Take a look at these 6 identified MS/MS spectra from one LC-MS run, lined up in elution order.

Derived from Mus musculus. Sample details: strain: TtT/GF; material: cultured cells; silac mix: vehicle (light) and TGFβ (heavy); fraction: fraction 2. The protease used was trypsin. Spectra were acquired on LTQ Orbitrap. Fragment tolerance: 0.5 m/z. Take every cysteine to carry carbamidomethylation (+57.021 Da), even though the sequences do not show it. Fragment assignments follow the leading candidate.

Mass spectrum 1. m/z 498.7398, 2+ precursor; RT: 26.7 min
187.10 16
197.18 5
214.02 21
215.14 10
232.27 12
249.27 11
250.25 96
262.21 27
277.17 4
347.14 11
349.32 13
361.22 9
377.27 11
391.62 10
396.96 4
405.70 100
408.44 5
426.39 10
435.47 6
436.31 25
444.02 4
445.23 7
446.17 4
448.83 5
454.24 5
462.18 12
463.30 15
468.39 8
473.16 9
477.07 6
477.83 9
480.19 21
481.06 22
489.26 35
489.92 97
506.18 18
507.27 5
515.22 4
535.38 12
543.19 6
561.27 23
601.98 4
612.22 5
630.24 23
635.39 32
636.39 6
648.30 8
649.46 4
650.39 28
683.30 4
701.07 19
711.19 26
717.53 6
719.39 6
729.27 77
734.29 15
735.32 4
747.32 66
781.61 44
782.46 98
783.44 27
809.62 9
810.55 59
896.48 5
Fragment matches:
y2+: 250.25
y3+: 349.32
y4+: 436.31
y5+: 535.38
y6+: 650.39
y7+: 810.55
y7++: 405.70
y8++: 463.30
b2+: 187.10
b3+: 347.14
b4+: 462.18
b5+: 561.27
b6+: 648.30
b7+: 747.32
y2-H2O+: 232.27
b5-H2O+: 543.19
b6-H2O+: 630.24
b7-H2O+: 729.27
a7+: 719.39
p-H2O++: 489.92
b6+ M+1: 649.46
What it could be: {"ADCDVSVPK(+6)": "99%"}
Precursor error: -3.9 ppm
Bonds covered: 7 of 8

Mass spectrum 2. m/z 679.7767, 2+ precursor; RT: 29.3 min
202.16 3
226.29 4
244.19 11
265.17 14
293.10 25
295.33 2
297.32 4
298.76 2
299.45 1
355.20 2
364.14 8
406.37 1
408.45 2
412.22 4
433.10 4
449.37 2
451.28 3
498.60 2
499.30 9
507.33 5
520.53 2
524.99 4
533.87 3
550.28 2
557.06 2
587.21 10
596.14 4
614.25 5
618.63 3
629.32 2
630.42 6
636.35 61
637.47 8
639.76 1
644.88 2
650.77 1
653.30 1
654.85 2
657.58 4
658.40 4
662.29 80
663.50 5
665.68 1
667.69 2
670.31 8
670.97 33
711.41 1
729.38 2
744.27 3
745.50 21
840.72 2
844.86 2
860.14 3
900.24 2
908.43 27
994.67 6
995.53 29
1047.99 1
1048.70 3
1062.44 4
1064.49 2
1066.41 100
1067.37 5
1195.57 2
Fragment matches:
y3+: 297.32
y4+: 412.22
y5+: 499.30
y6+: 630.42
y7+: 745.50
y8+: 908.43
y9+: 995.53
y10+: 1066.41
y10++: 533.87
b2+: 293.10
b3+: 364.14
b4+: 451.28
b5+: 614.25
b6+: 729.38
b9+: 1062.44
b4-H2O+: 433.10
b5-H2O+: 596.14
a2+: 265.17
p-H2O++: 670.97
y10+ M+1: 1067.37
What it could be: {"YEASYDMSDSGK(+6)": "99%"}
Precursor error: -3.7 ppm
Bonds covered: 8 of 11

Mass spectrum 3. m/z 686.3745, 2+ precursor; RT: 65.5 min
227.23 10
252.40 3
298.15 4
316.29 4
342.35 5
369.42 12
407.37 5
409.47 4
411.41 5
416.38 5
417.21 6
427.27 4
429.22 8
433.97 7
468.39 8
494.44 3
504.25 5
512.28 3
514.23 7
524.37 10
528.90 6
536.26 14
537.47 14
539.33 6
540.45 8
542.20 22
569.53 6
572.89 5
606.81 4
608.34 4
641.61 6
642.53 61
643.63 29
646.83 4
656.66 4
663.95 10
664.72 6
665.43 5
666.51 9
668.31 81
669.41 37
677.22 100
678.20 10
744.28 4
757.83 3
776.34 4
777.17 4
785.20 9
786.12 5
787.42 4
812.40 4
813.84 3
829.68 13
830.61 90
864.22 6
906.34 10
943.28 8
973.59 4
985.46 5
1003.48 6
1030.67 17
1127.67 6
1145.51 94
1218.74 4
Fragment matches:
y3+: 369.42
y4+: 468.39
y5+: 569.53
y7+: 830.61
y8+: 943.28
y9+: 1030.67
y10+: 1145.51
b2+: 227.23
b4+: 429.22
b5+: 542.20
b9+: 1003.48
y6-H2O+: 665.43
y6-NH3+: 666.51
y7-H2O+: 812.40
y10-H2O+: 1127.67
b4-H2O+: 411.41
b5-H2O+: 524.37
b9-H2O+: 985.46
a5+: 514.23
p-H2O++: 677.22
What it could be: {"IIDSLFNTVTDK(+6)": "99%"}
Precursor error: -3.2 ppm
Bonds covered: 7 of 11

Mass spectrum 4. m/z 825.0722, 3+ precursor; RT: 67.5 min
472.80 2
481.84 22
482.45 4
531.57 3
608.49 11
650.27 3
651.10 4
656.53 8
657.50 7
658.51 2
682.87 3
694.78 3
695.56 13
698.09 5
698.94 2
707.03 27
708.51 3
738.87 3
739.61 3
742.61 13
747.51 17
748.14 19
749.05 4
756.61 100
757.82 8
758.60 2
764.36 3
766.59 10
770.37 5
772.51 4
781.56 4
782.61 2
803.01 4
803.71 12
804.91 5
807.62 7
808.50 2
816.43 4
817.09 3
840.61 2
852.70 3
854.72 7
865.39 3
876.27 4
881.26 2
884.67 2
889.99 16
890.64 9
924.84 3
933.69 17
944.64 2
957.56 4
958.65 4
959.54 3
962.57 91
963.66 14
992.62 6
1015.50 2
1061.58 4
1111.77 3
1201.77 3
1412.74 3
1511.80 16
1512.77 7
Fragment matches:
y6+: 608.49
y7+: 695.56
y8+: 766.59
y10+: 962.57
y10++: 481.84
y11++: 531.57
y17++: 852.70
b12+: 1412.74
b12++: 707.03
b13+: 1511.80
b13++: 756.61
b15++: 854.72
b16++: 889.99
b17++: 933.69
b21++: 1111.77
y10-H2O+: 944.64
b13-H2O++: 747.51
a6+: 742.61
y10+ M+1: 963.66
b13+ M+1: 1512.77
What it could be: {"FNEEHIPDSPFVVPVASPSGDAR(+6)": "90%"}
Precursor error: -2.8 ppm
Bonds covered: 7 of 22

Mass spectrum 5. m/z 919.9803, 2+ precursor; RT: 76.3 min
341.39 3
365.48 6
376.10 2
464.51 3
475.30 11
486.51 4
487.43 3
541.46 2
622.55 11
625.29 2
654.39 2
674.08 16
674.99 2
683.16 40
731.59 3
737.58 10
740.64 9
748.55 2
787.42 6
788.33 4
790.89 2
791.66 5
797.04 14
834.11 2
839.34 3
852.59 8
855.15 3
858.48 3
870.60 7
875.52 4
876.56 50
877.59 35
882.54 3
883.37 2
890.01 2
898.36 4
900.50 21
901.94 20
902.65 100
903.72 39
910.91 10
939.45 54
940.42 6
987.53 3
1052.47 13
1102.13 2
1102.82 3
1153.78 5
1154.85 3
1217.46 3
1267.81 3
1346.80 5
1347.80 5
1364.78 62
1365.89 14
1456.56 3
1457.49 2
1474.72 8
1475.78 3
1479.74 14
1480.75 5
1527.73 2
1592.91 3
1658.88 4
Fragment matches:
y3+: 365.48
y4+: 464.51
y6+: 622.55
y7+: 737.58
y8+: 852.59
y9+: 939.45
y10+: 1052.47
y11+: 1153.78
y12+: 1267.81
y13+: 1364.78
y13++: 683.16
y14+: 1479.74
y14++: 740.64
y15+: 1592.91
y15++: 797.04
y16++: 870.60
b4+: 475.30
b7+: 787.42
b8+: 900.50
b9+: 987.53
b11+: 1217.46
b14+: 1474.72
b16+: 1658.88
y13-H2O+: 1346.80
y13-H2O++: 674.08
b8-H2O+: 882.54
b15-H2O+: 1527.73
p-H2O++: 910.91
y9+ M+1: 940.42
y11+ M+1: 1154.85
y13+ M+1: 1365.89
b14+ M+1: 1475.78
y14+ M+1: 1480.75
What it could be: {"VFLDPNTLSDDGTVALR(+6)": "99%"}
Precursor error: -3.1 ppm
Bonds covered: 14 of 16

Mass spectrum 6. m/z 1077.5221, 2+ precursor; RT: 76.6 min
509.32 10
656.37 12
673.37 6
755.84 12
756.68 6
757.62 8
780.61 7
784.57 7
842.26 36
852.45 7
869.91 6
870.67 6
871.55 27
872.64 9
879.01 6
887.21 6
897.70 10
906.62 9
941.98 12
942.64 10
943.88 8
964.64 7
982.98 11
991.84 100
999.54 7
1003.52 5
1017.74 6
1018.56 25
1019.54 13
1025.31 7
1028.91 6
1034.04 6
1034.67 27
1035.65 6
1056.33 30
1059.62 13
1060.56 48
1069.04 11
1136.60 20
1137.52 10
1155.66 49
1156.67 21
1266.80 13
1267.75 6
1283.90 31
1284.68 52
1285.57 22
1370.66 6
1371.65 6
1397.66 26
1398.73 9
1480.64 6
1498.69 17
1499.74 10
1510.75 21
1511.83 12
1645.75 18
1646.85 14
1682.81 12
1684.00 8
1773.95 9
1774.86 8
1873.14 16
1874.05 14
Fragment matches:
y5+: 509.32
y6+: 656.37
y7+: 784.57
y8+: 871.55
y9+: 1018.56
y10+: 1155.66
y11+: 1284.68
y12+: 1397.66
y13+: 1510.75
y13++: 755.84
y15+: 1682.81
y15++: 842.26
y16++: 906.62
y17++: 941.98
y18++: 991.84
b10+: 999.54
b11+: 1136.60
b13+: 1370.66
b14+: 1498.69
b15+: 1645.75
b17+: 1773.95
y16-H2O++: 897.70
b9-H2O+: 852.45
b14-H2O+: 1480.64
y8+ M+1: 872.64
y9+ M+1: 1019.54
b11+ M+1: 1137.52
y10+ M+1: 1156.67
y11+ M+1: 1285.57
b13+ M+1: 1371.65
y12+ M+1: 1398.73
b14+ M+1: 1499.74
y13+ M+1: 1511.83
b15+ M+1: 1646.85
y15+ M+1: 1684.00
b17+ M+1: 1774.86
What it could be: {"GDVAEGDLIEHFSQFGAVEK(+6)": "99%"}
Precursor error: -3.5 ppm
Bonds covered: 14 of 19